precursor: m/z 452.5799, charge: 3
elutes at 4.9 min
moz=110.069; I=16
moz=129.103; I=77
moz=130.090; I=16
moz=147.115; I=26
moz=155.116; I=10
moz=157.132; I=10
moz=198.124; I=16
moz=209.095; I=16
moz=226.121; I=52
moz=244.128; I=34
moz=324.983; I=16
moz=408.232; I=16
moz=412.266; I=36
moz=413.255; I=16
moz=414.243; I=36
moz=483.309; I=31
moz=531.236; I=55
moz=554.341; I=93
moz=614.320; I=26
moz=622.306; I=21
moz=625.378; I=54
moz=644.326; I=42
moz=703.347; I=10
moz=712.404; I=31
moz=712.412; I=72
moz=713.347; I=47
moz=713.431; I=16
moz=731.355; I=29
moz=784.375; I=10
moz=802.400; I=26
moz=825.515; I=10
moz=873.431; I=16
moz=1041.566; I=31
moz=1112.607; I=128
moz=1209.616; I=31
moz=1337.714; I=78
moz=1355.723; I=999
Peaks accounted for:
* 147.115 = y1+
* 412.266 = y3+
* 483.309 = y4+
* 554.341 = y5+
* 625.378 = y6+
* 712.412 = y7+
* 413.255 = y8++
* 1041.566 = y10+
* 1112.607 = y11+
* 244.128 = b2+
* 531.236 = b5+
* 644.326 = b6+
* 731.355 = b7+
* 802.400 = b8+
* 873.431 = b9+
* 1209.616 = b12+
* 129.103 = y1-H2O+
* 198.124 = y3-NH3++
* 226.121 = b2-H2O+
* 713.347 = b7-H2O+
* 784.375 = b8-H2O+
* 1355.723 = precursor+
* 110.069 = imm(H)
Matches: {"DKASELSAAAHKK": "99%"}
Modified residues: none
Elemental formula: C57H98N18O20
Calculated monoisotopic mass: 1354.7205 Da
Precursor error: -1.9 ppm
Bond coverage: 9 of 12
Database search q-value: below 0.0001
Measured neutral mass: 1354.718 Da

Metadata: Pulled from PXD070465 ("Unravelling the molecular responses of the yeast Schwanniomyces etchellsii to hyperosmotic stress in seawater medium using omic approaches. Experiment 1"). Experimental condition: organism: Schwanniomyces etchellsii; strain: CECT 11406; material: yeast cells. Digestion protease: trypsin. Source instrument: TripleTOF 6600+.